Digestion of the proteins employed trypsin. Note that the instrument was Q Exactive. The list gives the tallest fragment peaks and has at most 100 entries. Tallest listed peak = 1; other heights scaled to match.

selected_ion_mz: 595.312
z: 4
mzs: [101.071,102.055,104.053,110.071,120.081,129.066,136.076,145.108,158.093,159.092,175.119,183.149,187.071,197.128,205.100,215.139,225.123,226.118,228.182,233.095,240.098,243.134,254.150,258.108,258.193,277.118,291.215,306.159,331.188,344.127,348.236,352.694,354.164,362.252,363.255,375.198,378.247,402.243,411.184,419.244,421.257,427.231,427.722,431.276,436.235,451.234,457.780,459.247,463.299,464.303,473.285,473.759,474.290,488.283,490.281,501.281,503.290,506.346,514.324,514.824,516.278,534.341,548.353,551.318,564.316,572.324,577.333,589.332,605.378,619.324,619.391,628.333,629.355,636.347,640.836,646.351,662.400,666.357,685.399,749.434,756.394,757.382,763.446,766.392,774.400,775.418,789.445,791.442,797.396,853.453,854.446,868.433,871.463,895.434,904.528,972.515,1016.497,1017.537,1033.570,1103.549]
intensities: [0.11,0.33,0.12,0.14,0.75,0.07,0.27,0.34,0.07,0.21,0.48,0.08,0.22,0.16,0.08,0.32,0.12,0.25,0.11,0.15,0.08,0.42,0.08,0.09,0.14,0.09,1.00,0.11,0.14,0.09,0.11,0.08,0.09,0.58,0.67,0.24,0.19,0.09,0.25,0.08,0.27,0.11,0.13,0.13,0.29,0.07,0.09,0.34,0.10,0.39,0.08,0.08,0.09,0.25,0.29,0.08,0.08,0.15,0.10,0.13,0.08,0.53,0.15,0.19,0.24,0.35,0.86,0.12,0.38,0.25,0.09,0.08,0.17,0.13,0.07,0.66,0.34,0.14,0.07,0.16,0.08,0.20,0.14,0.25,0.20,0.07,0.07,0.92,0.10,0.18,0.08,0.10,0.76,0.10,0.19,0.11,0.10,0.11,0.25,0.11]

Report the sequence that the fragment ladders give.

At charge 4+, a precursor m/z of 595.312 gives a neutral mass of 2377.219 Da.

We read the y series from the C-terminus, starting from water plus a proton (19.018):
y1 175.119: +156.101 = R
y3 375.198: +200.079 = a gap, perhaps A + E
y4 488.283: +113.085 = L/I
y5 589.332: +101.049 = T
y6 646.351: +57.019 = G
y8 871.463: +225.112 = a gap, perhaps P + Q
y9 972.515: +101.052 = T
y10 1103.549: +131.034 = M
Spacing between the final y ion and MH+: 1274.68 = an unassigned stretch

b ladder (N-terminus first), start = proton (1.007):
b1 258.193: +257.186 = L/I with the terminal +144.10
b2 421.257: +163.064 = Y
b3 534.341: +113.084 = L/I
b4 605.378: +71.037 = A
b5 662.400: +57.022 = G
b6 791.442: +129.042 = E
b7 904.528: +113.086 = L/I
b8 1033.570: +129.042 = E

Between the cleavages of b 1033.570 and y 1103.549, by the precursor mass: 242.11 = a gap, perhaps E + L/I, or N + Q

The steps fix [+144.1021]-LYLAGELE(242.11 Da)MT(225.112 Da)GTL(200.079 Da)R, where a mass stands for residues that they leave open. L stands for leucine or isoleucine, which have the same mass.

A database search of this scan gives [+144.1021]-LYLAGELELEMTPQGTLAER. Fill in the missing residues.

242.11: LE, 242.127 by calculation
225.112: PQ, 225.111 by calculation
200.079: AE, 200.080 by calculation
Its calculated mass is 2377.232 Da, and the precursor gives 2377.219.

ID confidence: 0.99
Assignments: 175.119 (y1); 375.198 (y3); 488.283 (y4); 589.332 (y5); 646.351 (y6); 871.463 (y8); 436.235 (y8++); 972.515 (y9); 1103.549 (y10); 258.193 (b1); 421.257 (b2); 534.341 (b3); 605.378 (b4); 662.400 (b5); 791.442 (b6); 904.528 (b7); 1033.570 (b8); 158.093 (y1-NH3); 756.394 (y7-H2O); 757.382 (y7-NH3); 853.453 (y8-H2O); 427.231 (y8-H2O++); 427.722 (y8-NH3++); 506.346 (a3); 763.446 (a6); 240.098 (int. AGE-H2O); 258.108 (int. AGE); 101.071 (Imm-Q); 102.055 (Imm-E); 104.053 (Imm-M); 136.076 (Imm-Y); 145.108 (tag ion)